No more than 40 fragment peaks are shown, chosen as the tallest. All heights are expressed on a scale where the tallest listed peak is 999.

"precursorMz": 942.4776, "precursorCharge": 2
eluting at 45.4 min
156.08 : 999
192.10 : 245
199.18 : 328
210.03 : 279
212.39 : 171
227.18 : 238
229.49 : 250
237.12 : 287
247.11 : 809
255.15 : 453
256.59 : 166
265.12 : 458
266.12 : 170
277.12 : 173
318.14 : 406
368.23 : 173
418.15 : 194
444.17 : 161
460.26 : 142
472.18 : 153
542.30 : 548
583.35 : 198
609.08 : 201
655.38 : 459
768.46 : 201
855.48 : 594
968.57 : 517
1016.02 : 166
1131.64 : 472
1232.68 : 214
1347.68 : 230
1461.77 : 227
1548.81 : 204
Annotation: y_1 (156.08) | b_2-H2O (247.11) | y_8 (855.48) | y_5 (542.30) | y_9 (968.57) | y_10 (1131.64) | y_6 (655.38) | b_2 (265.12) | y_2 (255.15) | b_3-H2O (318.14) | internal II-CO (199.18) | a_2 (237.12) | internal II (227.18) | y_13 (1461.77) | y_11 (1232.68) | y_14 (1548.81) | y_7 (768.46) | internal SNDT (418.15) | y_3 (368.23)
Proposed peptide: YTASNDTYLSIISSLVH (confidence 0.99)
Molecular formula: C84H130N20O29
Precursor mass error: +5.0 ppm
Explained intensity: 74%
Neutral mass: 1882.941 Da
Specificity: one end was not made by the enzyme
Residues the ladder does not order: Y1-T2, N5-D6

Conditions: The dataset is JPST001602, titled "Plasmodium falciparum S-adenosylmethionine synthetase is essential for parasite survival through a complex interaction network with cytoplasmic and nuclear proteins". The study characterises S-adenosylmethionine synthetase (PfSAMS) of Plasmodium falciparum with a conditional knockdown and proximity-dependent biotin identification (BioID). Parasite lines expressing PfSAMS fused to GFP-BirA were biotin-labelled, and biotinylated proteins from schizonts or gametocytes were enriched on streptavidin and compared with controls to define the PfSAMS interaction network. Sample conditions: organism: Plasmodium falciparum; strain: NF54; extract: streptavidin pull-down of biotinylated proteins; method: nanoLC-MS/MS Orbitrap Exploris 480 DDA positive mode. Peptides were produced with trypsin as the protease. Fragmentation | HCD.